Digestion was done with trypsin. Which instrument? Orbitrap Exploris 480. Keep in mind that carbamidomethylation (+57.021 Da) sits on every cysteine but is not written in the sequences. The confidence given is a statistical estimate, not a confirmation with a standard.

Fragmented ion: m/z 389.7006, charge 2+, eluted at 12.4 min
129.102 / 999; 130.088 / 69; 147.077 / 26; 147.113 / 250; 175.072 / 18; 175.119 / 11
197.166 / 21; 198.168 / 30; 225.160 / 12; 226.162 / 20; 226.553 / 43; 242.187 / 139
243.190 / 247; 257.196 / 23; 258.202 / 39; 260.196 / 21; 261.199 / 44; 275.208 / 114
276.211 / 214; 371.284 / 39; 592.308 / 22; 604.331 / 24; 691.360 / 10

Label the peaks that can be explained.
129.102: y1-H2O; 130.088: y1-NH3; 147.077: a2; 147.113: y1; 175.072: b2; 257.196: y2-H2O; 275.208: y2; 604.331: y5; 691.360: y6

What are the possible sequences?
SSEEAKK
Confidence: high, 98%

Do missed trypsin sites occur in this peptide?
Missed sites: 1, after K6.

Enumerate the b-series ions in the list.
b2.

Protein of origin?
Response regulator containing a CheY-like receiver domain and an HD-GYP domain (Ferpe_1933, H9UEN9), residues 54 to 60.

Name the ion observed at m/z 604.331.
Ion: y5. m/z: 604.331. Corresponds to the last 5 residues (EEAKK), charge 1+.